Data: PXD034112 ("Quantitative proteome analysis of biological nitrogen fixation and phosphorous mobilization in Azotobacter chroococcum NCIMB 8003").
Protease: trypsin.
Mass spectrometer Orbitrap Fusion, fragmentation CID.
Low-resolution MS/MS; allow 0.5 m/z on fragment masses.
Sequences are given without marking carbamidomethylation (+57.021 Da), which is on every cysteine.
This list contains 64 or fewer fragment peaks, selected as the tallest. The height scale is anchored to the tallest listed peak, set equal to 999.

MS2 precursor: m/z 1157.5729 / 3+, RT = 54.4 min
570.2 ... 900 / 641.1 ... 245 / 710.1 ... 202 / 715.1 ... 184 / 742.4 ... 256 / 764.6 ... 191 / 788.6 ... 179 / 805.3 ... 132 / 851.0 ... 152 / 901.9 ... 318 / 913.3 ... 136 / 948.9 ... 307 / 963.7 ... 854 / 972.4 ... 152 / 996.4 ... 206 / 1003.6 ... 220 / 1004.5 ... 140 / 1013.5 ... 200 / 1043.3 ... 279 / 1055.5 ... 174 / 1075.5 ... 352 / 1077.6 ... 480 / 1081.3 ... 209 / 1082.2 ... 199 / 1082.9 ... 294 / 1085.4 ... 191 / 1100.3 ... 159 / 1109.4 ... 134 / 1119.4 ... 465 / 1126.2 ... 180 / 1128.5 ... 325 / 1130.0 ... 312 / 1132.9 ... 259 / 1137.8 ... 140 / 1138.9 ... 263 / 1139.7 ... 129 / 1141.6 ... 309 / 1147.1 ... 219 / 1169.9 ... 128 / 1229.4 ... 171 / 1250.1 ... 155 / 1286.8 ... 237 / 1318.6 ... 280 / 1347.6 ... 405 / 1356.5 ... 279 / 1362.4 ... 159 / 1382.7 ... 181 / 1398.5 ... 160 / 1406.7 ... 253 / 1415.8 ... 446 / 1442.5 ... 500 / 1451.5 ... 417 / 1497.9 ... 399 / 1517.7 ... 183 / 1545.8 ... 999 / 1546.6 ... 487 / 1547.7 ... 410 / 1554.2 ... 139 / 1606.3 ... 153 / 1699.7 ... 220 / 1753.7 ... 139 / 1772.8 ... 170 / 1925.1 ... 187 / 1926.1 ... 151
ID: MQTDTTRENPQGSVPQAADSN(+0.98)LDLSATAPGQLR 0.25; or MQTDTTRENPQGSVPQ(+0.98)AADSNLDLSATAPGQLR 0.20; or MQTDTTRENPQ(+0.98)GSVPQAADSNLDLSATAPGQLR 0.15; or MQTDTTRENPQGSVPQAADSNLDLSATAPGQLR isolated at M+1 0.10
Marked peaks, taking the likeliest candidate:
* 1545.8 = b14+
* 570.2 = y5+
* 963.7 = y19++
* 1546.6 = b14+ M+1
* 1077.6 = b9+
* 1415.8 = b27++
* 1451.5 = b28++
* 1128.5 = y11+
* 742.4 = y7+
* 1406.7 = b27-H2O++
* 1013.5 = y10+
* 1085.4 = y22++
* 1517.7 = a14+
* 1229.4 = b23++
* 1606.3 = y31++
* 851.0 = y17++